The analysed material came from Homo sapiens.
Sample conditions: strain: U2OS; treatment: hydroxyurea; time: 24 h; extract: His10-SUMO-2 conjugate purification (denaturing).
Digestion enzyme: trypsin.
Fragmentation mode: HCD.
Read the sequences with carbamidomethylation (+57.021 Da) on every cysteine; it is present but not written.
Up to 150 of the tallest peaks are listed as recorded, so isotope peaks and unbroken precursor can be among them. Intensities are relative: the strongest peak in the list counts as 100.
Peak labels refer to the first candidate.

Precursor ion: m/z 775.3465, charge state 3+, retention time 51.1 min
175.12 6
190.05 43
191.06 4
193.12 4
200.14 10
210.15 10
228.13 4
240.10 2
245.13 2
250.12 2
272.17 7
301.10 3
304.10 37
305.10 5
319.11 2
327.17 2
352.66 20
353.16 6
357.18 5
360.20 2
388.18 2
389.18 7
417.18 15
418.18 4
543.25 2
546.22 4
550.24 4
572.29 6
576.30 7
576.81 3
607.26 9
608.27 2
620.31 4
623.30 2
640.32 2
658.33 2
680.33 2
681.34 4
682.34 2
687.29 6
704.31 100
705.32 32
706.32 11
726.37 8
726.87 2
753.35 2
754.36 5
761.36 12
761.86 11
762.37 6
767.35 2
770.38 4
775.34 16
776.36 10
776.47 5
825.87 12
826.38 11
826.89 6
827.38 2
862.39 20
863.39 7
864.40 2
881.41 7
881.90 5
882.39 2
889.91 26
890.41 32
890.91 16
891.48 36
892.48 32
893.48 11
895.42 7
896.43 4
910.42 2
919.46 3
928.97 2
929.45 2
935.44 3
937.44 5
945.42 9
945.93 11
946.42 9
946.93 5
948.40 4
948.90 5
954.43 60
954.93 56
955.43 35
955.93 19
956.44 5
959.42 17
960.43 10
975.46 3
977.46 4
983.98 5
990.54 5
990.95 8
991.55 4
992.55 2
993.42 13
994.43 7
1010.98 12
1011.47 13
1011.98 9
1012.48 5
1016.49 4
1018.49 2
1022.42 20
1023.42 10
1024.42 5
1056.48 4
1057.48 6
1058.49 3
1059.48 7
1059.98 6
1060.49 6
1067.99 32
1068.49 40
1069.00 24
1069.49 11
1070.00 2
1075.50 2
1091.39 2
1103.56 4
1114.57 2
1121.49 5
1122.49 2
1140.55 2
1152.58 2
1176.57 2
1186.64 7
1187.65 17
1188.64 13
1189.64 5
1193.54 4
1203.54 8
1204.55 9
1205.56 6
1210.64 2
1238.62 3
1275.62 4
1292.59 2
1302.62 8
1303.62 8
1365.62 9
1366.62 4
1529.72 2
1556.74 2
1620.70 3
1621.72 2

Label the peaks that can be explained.
ion	m/z
y1	175.12
b1	190.05
b1 13C	191.06
internal NL-CO	200.14
internal NL	228.13
b2-CH4SO	240.10
internal PF	245.13
internal CSA-H2O	301.10
b2	304.10
b2 13C	305.10
internal CSA	319.11
y6^2	352.66
y6^2 13C	353.16
internal NLE	357.18
y7^2	388.18
a3	389.18
b3	417.18
b3 13C	418.18
internal EQER	543.25
b4	546.22
y4	550.24
y5	607.26
y5 13C	608.27
y6-NH3	687.29
y6	704.31
y6 13C	705.32
y6 13C2	706.32
y13^2	761.36
y13^2 13C	761.86
y14^2	825.87
y14^2 13C	826.38
y14^2 13C2	826.89
y8	862.39
y8 13C	863.39
y8 13C2	864.40
y15^2	889.91
y15^2 13C	890.41
y15^2 13C2	890.91
b7-CH4SO	895.42
b7-CH4SO 13C	896.43
y16-H2O^2	945.42
y16-H2O^2 13C	945.93
y16^2	954.43
y16^2 13C	954.93
y16^2 13C2	955.43
y16^2 13C3	955.93
b7	959.42
b7 13C	960.43
y17^2	1010.98
y17^2 13C	1011.47
y9	1022.42
y9 13C	1023.42
y9 13C2	1024.42
b8	1056.48
b8 13C	1057.48
b8 13C2	1058.49
y18-NH3^2	1059.48
y18-NH3^2 13C	1059.98
y18-NH3^2 13C2	1060.49
y18^2	1067.99
y18^2 13C	1068.49
y18^2 13C2	1069.00
y18^2 13C3	1069.49
y10	1121.49
y10 13C	1122.49
b9	1203.54
b9 13C	1204.55
b9 13C2	1205.56
b10-CH4SO	1238.62
b10	1302.62
b10 13C	1303.62

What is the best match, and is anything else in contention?
[Acetyl]-M[Oxidation]NLEQERPFVCSAPGCSQR
Probability: 0.99

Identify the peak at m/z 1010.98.
Ion y17^2 is the peak at m/z 1010.98: the last 17 residues (LEQERPFVCSAPGCSQR), charge 2+.

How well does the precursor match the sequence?
Theoretical m/z 775.3454; mass error +1.4 ppm.

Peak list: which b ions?
b1, b2, b3, b4, b7, b8, b9 and b10.

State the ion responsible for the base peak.
The ion at m/z 704.31 is y6, corresponding to the last 6 residues (PGCSQR), charge 1+.